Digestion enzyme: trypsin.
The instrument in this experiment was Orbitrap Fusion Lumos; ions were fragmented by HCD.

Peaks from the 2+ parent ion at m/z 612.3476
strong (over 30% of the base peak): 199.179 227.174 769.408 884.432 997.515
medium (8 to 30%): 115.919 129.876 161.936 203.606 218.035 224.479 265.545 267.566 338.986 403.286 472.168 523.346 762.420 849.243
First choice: ILIDYLSASTK (prob. 90%)
Modifications: none | Molecular formula: C56H94N12O18 | Precursor mass error: -0.2 ppm | Neutral mass: 1222.681 Da | Residues the ladder does not order: Y5-K11
Peak assignments: 769.408: y7+; 884.432: y8+; 997.515: y9+; 227.174: b2+; 199.179: a2+